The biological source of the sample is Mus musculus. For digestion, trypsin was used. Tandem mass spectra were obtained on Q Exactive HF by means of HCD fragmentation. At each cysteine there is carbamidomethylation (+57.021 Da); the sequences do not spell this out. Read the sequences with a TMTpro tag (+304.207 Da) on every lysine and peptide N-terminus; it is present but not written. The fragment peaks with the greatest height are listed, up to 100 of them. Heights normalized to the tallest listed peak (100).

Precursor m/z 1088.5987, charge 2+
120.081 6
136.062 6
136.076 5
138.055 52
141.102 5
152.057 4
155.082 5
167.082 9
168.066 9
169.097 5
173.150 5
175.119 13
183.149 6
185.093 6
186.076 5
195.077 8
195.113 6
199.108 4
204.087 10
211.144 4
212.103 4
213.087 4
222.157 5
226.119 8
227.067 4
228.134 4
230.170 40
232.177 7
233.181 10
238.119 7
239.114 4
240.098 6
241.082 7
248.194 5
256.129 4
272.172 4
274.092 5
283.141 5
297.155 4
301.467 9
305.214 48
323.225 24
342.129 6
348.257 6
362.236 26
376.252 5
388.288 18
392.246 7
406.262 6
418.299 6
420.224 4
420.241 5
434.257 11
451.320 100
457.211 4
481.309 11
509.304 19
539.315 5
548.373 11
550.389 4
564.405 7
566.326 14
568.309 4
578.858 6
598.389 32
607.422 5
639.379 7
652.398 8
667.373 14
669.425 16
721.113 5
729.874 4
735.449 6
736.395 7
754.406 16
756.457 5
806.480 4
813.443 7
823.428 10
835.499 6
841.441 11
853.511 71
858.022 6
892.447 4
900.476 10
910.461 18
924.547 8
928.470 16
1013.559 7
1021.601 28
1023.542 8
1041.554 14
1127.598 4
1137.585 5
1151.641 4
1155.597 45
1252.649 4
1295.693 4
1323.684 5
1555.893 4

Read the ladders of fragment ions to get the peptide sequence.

In neutral form, the 2+ precursor at m/z 1088.5987 has a mass of 2175.183 Da.

y-ion ladder, read starting at the C-terminus, from H2O plus a proton (19.018):
y1 451.320: +432.302 = K(+304.21)
y2 598.389: +147.069 = F
y3 669.425: +71.036 = A
y4 756.457: +87.032 = S
y5 853.511: +97.054 = P
y6 924.547: +71.036 = A
y7 1021.601: +97.054 = P
The last y ion falls 1154.59 short of MH+, which corresponds to an open gap

Take a proton (1.007) as the start and read the b series from the N-terminus:
b1 362.236: +361.229 = G with the terminal +304.21
b2 509.304: +147.068 = F
b3 566.326: +57.022 = G
b4 667.373: +101.047 = T
b5 754.406: +87.033 = S
b6 841.441: +87.035 = S
b7 928.470: +87.029 = S
b8 1041.554: +113.084 = L/I
b9 1155.597: +114.043 = N
b10 1252.649: +97.052 = P
b11 1323.684: +71.035 = A

So the match is GFGTSSSLNPAPSAFK, and its mass works out to 2175.182 Da. Caveat: nothing in these steps tells L from I.

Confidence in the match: 99%
Ion assignments: {"451.320": "y1 +K", "598.389": "y2 +F", "669.425": "y3 +A", "756.457": "y4 +S", "853.511": "y5 +P", "924.547": "y6 +A", "1021.601": "y7 +P", "362.236": "b1 +G", "509.304": "b2 +F", "566.326": "b3 +G", "667.373": "b4 +T", "754.406": "b5 +S", "841.441": "b6 +S", "928.470": "b7 +S", "1041.554": "b8 +L", "1155.597": "b9 +N", "1252.649": "b10 +P", "1323.684": "b11 +A", "652.398": "y3-NH3", "835.499": "y5-H2O", "736.395": "b5-H2O", "823.428": "b6-H2O", "910.461": "b7-H2O", "1023.542": "b8-H2O", "1137.585": "b9-H2O", "481.309": "a2", "639.379": "a4", "813.443": "a6", "900.476": "a7", "1013.559": "a8", "1127.598": "a9", "1295.693": "a11", "141.102": "int PA-CO", "167.082": "int PS-H2O", "169.097": "int PA", "185.093": "int PS", "212.103": "int NP", "228.134": "int LN", "238.119": "int APS-H2O", "256.129": "int APS", "283.141": "int NPA", "120.081": "Imm-F", "305.214": "cleaved tag"}